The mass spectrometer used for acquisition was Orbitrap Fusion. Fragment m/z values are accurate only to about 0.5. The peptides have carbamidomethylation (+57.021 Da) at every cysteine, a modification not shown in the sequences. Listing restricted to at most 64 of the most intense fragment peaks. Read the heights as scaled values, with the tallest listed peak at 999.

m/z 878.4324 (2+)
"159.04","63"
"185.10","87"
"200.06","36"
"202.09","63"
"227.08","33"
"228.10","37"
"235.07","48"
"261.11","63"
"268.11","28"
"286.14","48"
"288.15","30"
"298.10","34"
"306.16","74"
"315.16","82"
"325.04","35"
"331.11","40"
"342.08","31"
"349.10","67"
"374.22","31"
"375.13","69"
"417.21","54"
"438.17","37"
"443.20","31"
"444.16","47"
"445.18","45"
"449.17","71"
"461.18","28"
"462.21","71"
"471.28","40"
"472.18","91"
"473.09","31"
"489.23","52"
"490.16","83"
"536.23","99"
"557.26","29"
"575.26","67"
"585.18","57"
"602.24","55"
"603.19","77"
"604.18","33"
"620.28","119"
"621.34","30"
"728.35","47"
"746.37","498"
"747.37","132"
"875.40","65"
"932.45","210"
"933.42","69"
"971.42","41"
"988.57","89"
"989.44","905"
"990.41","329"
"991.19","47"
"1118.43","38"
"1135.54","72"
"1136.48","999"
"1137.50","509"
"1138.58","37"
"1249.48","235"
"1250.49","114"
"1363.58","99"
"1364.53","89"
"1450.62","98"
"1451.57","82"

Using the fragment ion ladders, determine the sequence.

The precursor ion at m/z 878.4324 carries charge 2+, so its neutral mass is 1754.850 Da.

The y ladder begins at 19.018 (water plus a proton) and is read from the C-terminus:
y 185.10: +166.08 = residues not identified by this step
y 286.14: +101.04 = T
y 449.17: +163.03 = Y
y 536.23: +87.06 = S
y 746.37: +210.14 = a gap that could be L/I + P
y 875.40: +129.03 = E
y 932.45: +57.05 = G
y 989.44: +56.99 = G
y 1136.48: +147.04 = F
y 1249.48: +113.00 = L/I
y 1363.58: +114.10 = N
y 1450.62: +87.04 = S
Remaining mass between the last y ion and MH+: 305.24 = residues not identified by this step

b-ion series, N-terminus onward, starting at 1.007 (a proton):
b2 159.04: +158.03 = a gap that could be A + S, or G + T
b3 306.16: +147.12 = F
b 620.28: +314.12 = a gap that could be K/Q + W

The steps fix <158.03>FSNLFGGE<210.14>SYT<166.08>, where a mass stands for residues that they leave open. I and L are not distinguished.

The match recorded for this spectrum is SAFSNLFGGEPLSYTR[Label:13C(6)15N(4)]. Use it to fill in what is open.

SA accounts for the 158.03 gap (calc. 158.069).
PL accounts for the 210.14 gap (calc. 210.137).
R[Label:13C(6)15N(4)] accounts for the 166.08 gap (calc. 166.109).
Calculated mass 1754.850 Da; observed 1754.850 Da.

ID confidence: 99%
Ions assigned: 159.04 [b2]; 185.10 [y1]; 268.11 [y2-H2O]; 286.14 [y2]; 288.15 [b3-H2O]; 306.16 [b3]; 375.13 [b4-H2O]; 449.17 [y3]; 489.23 [b5-H2O]; 490.16 [b5-NH3]; 536.23 [y4]; 602.24 [b6-H2O]; 603.19 [b6-NH3]; 604.18 [b6-NH3 iso1]; 620.28 [b6]; 621.34 [b6 iso1]; 728.35 [y6-H2O]; 746.37 [y6]; 747.37 [y6 iso1]; 875.40 [y7]; 932.45 [y8]; 933.42 [y8 iso1]; 971.42 [y9-H2O]; 989.44 [y9]; 990.41 [y9 iso1]; 1118.43 [y10-H2O]; 1136.48 [y10]; 1137.50 [y10 iso1]; 1249.48 [y11]; 1250.49 [y11 iso1]; 1363.58 [y12]; 1364.53 [y12 iso1]; 1450.62 [y13]; 1451.57 [y13 iso1]